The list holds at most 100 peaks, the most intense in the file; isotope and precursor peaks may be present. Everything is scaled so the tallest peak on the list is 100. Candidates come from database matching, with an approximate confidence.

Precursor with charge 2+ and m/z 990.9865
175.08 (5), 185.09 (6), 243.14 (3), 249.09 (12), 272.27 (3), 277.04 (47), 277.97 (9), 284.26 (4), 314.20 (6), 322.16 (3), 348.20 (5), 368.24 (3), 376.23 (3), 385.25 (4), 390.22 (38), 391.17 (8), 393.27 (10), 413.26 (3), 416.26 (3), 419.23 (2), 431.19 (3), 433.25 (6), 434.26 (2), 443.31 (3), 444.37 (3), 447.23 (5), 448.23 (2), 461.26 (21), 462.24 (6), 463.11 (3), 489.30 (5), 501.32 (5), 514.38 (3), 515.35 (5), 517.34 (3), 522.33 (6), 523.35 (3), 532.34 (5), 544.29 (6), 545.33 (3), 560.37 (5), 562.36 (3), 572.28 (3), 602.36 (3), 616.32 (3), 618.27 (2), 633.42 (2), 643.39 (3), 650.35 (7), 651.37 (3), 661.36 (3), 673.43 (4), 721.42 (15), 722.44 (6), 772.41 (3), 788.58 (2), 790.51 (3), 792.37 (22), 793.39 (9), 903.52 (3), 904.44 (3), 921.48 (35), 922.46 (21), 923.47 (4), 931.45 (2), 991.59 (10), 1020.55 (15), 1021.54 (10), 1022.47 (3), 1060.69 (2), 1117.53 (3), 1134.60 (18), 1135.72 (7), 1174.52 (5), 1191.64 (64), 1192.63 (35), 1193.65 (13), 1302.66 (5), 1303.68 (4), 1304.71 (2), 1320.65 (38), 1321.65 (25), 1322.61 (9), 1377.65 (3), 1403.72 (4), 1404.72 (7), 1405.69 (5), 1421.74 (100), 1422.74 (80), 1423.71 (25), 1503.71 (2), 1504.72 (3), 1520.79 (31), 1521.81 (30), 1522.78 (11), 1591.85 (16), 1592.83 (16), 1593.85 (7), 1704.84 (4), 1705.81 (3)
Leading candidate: FELAVTEGNVEAAQEAFR 99%
Modified residues: none
Error: -0.2 ppm
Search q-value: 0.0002
Assigned peaks: y13 1421.74, y13 isotope 1422.74, y11 1191.64, b2 277.04, y12 1320.65, b3 390.22, y8 921.48, y11 isotope 1192.63, y14 1520.79, y14 isotope 1521.81, y12 isotope 1321.65, y7 792.37, y8 isotope 922.46, b4 461.26, y10 1134.60, y15 1591.85, y15 isotope 1592.83, y6 721.42, y9 1020.55, a2 249.09, y3 393.27, y9 isotope 1021.54, y7 isotope 793.39, b3 isotope 391.17, y5 650.35, y13-NH3 1404.72, y10 isotope 1135.72, y6 isotope 722.44, y4 522.33, a4 433.25, b4 isotope 462.24, y13-NH3 isotope 1405.69, y11-NH3 1174.52, y1 175.08, a5 532.34, y12-H2O 1302.66, b5 560.37, y16 1704.84, y13-H2O 1403.72, b6-H2O 643.39, y2 322.16, b6 661.36, y5 isotope 651.37, y16 isotope 1705.81, y3-NH3 376.23, y8-NH3 904.44, y8-H2O 903.52, y10-NH3 1117.53, b7 790.51, b7-H2O 772.41, y4 isotope 523.35, b4-H2O 443.31, b10 1060.69, y14-NH3 1503.71

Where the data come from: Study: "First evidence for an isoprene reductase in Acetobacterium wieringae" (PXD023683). The proteins underwent trypsin digestion. Peptides were fragmented with HCD and the spectra were recorded on Orbitrap Fusion Lumos. Fragment masses are of low resolution, good to about 0.5 m/z.